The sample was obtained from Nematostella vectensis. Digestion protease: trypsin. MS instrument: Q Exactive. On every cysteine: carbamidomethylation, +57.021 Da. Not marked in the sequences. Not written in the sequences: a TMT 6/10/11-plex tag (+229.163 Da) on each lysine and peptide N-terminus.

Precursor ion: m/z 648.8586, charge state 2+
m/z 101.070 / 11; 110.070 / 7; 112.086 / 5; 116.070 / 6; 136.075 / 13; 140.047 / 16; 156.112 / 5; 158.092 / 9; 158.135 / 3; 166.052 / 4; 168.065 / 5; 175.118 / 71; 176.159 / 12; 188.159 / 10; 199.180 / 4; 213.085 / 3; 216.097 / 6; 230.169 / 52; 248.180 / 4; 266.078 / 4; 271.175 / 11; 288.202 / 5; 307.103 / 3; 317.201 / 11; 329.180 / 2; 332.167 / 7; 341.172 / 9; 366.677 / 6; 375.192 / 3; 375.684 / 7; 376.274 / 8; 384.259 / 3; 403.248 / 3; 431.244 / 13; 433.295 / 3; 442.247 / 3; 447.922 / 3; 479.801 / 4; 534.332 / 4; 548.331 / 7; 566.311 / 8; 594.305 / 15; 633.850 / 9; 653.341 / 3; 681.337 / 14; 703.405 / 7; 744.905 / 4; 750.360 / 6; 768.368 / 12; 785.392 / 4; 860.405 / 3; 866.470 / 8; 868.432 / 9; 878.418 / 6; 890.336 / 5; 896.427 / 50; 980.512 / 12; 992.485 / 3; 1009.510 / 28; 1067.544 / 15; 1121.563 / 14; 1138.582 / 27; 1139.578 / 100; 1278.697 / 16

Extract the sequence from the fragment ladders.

The precursor, m/z 648.8586 with charge state 2+, has neutral mass 1295.703 Da.

Take water plus a proton (19.018) as the start and read the y series from the C-terminus:
y1 175.118: +156.100 = R
y2 288.202: +113.084 = L/I
y? 703.405: +415.203 = a stretch of undetermined residues
y? 866.470: +163.065 = Y
y? 980.512: +114.042 = N
Last y ion to MH+: 316.20 = S with the terminal +229.16

b ladder, starting at 1.007 for a proton, read from the N-terminus:
b1 317.201: +316.194 = S with the terminal +229.16
b2 431.244: +114.043 = N
b3 594.305: +163.061 = Y
b4 681.337: +87.032 = S
b5 768.368: +87.031 = S
b6 896.427: +128.059 = Q
b7 1009.510: +113.083 = L/I
Final b -> MH+ less water: 269.19 = a gap that may be L/I + R (this step gives no order)

For the matched peptide, SNYSSQLIR, the calculated mass is 1295.704 Da. The steps do not tell L from I, so the letters chosen there are not shown by the ladders.

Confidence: 0.99
Peaks accounted for:
| m/z | ion |
|---|---|
| 101.070 | Imm-Q |
| 112.086 | Imm-R-NH3 |
| 136.075 | Imm-Y |
| 158.092 | y1-NH3 |
| 175.118 | y1 |
| 216.097 | internal SQ |
| 230.169 | whole tag |
| 271.175 | y2-NH3 |
| 288.202 | y2 |
| 317.201 | b1 |
| 329.180 | internal SQL |
| 384.259 | y3-NH3 |
| 403.248 | a2 |
| 431.244 | b2 |
| 566.311 | a3 |
| 594.305 | b3 |
| 653.341 | a4 |
| 681.337 | b4 |
| 703.405 | y6 |
| 750.360 | b5-H2O |
| 768.368 | b5 |
| 866.470 | y7 |
| 868.432 | a6 |
| 878.418 | b6-H2O |
| 896.427 | b6 |
| 980.512 | y8 |
| 992.485 | b7-NH3 |
| 1009.510 | b7 |